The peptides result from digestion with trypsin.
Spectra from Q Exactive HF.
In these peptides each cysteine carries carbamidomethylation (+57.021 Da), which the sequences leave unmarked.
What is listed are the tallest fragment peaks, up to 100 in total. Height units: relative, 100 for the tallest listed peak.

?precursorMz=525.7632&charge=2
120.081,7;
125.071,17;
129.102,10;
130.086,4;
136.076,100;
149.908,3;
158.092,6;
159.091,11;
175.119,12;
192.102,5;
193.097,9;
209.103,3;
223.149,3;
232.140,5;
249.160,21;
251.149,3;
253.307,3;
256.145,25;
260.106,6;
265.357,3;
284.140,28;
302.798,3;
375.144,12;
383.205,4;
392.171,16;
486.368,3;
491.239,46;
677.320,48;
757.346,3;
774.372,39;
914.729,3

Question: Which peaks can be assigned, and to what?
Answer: immonium Y (136.08), y1-NH3 (158.09), immonium W (159.09), y1 (175.12), y2 (232.14), a2 (249.16), int PW-CO (256.15), int VC (260.11), int PW (284.14), y3-NH3 (375.14), int PWV (383.21), y3 (392.17), y4 (491.24), y5 (677.32), y6-NH3 (757.35), y6 (774.37)

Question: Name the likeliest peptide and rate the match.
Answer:
1. LYPWVCGR (0.99)

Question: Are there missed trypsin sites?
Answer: No, none.

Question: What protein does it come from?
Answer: Putative HNH nuclease YajD (PMI2987, B4EZZ8, Proteus mirabilis), residues 22 to 29.